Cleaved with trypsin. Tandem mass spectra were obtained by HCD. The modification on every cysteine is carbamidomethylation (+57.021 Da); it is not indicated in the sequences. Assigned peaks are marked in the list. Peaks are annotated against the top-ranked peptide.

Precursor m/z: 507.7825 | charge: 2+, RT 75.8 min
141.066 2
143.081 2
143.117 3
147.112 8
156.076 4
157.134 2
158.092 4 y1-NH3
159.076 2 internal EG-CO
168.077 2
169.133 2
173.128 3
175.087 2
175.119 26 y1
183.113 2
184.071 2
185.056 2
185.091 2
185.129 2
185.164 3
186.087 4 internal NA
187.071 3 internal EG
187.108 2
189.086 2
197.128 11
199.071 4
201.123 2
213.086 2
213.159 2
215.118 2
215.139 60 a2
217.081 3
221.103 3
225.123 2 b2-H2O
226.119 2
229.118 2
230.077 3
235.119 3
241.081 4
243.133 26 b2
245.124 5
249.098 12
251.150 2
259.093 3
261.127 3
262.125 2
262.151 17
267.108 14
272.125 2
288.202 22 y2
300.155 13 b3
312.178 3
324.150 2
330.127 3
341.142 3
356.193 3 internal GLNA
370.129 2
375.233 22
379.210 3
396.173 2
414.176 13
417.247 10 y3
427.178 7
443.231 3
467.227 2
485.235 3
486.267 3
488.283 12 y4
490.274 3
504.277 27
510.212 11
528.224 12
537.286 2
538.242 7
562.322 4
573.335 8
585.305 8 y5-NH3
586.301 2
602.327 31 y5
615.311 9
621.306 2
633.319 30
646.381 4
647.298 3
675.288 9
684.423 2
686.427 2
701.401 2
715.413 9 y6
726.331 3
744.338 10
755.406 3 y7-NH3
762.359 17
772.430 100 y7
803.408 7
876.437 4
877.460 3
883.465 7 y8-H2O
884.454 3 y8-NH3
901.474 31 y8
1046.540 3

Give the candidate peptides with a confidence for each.
LEGLNAEIR (firm, 99%)

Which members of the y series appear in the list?
y1, y2, y3, y4, y5, y6, y7 and y8.

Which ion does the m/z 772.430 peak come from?
The signal at m/z 772.430 corresponds to y7, namely the last 7 residues (GLNAEIR), charge 1+.